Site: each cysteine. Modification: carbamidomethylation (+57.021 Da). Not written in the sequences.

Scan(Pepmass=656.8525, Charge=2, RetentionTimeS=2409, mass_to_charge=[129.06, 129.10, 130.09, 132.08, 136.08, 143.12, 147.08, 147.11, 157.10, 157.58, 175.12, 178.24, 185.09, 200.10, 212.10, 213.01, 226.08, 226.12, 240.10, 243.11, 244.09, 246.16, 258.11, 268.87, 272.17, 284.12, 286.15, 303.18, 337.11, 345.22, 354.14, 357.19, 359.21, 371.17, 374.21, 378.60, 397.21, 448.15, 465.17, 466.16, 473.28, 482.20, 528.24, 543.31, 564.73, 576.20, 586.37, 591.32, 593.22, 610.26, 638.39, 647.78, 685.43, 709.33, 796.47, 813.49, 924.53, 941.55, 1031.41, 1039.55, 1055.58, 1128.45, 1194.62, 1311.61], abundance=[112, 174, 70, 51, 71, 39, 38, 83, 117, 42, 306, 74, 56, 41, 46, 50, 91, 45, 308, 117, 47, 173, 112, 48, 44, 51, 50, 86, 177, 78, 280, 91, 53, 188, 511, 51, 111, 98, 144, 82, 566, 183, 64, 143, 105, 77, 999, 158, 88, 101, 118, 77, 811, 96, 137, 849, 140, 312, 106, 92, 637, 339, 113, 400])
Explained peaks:
y(1)	175.12
y(2)	303.18
y(3)	374.21
y(4)	473.28
y(5)	586.37
y(6)	685.43
y(7)	813.49
y(8)	941.55
y(9)	1055.58
b(2)	258.11
y(2)-NH3	286.15
y(3)-NH3	357.19
y(7)-NH3	796.47
y(8)-NH3	924.53
b(2)-H2O	240.10
b(3)-H2O	354.14
b(4)-H2O	482.20
b(5)-H2O	610.26
b(6)-H2O	709.33
AQ internal	200.10
QN internal	243.11
QNQ internal	371.17
First choice: EQNQQVIVAQR 99%
Chemical formula: C54H93N19O19 | Theoretical neutral mass: 1311.6895 Da | Intensity explained: 62% | Cleavages seen: 9 of 10 | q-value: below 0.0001 | Measured neutral mass: 1311.690 Da

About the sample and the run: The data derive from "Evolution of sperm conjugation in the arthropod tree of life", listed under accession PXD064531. The sample: organism: Cuerna striata; material: spermatostyles (pooled from several males); extract: SDS-PAGE gel slice, in-gel tryptic digest; fraction: gel slice 2. The proteins were cleaved with trypsin. The mass spectrometer used for acquisition was Orbitrap Fusion Lumos.